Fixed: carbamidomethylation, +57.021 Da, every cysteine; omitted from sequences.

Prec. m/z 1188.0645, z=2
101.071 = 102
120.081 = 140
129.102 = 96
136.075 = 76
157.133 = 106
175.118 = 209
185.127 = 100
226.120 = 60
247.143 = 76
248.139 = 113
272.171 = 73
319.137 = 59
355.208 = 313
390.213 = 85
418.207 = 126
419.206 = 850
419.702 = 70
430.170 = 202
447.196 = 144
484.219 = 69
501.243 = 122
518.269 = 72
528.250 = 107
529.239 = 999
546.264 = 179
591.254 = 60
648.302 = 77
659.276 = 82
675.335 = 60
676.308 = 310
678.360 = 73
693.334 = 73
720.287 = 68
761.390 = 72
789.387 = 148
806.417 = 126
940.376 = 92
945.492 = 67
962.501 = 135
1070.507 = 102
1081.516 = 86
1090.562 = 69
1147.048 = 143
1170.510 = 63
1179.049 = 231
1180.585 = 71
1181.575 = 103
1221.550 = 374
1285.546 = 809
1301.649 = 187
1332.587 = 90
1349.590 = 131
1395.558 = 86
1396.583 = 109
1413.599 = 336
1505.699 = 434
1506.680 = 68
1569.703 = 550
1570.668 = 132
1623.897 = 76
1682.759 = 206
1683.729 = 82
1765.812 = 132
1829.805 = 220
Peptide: QFGNVFIGVQPTFGYEGDPM(+15.99)R (99%)
Modifications: oxidation on M20
Chemical formula: C108H155N27O32S
Taxon: Marchantia polymorpha
Order not shown by the fragments: Q1-N4, G8-V9, P11-F13, G14-Y15, G17-D18, P19-M20
Assigned peaks:
101.071: a1+
120.081: immonium F
136.075: immonium Y
175.118: y1+
226.120: int QP
247.143: int VF
248.139: a2+
319.137: int FGN
355.208: y3-CH4SO+
418.207: int FGNV
419.206: y3+
430.170: b4-NH3+
447.196: b4+
518.269: a5+
528.250: b5-H2O+
529.239: b5-NH3+
546.264: b5+
591.254: y5+
676.308: b6-NH3+
693.334: b6+
720.287: y6+
789.387: b7-NH3+
806.417: b7+
940.376: y8+
945.492: b9-NH3+
962.501: b9+
1090.562: b10+
1179.049: p-H2O++
1221.550: y11-CH4SO+
1285.546: y11+
1396.583: y12-NH3+
1413.599: y12+
1505.699: y14-CH4SO+
1569.703: y14+
1682.759: y15+

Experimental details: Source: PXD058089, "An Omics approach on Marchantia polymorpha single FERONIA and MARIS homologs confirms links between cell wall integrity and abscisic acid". The sample comes from Marchantia polymorpha. Conditions of this sample: run type: fraction series; material: thallus with rhizoids; pooled conditions: Tak-1, Tak-2, Mpfer-1, Mpmri-1; extract: strong cation exchange fractionation; fraction: SCX fraction 8. The proteins were cleaved with trypsin. Acquisition: HCD on Q Exactive Plus.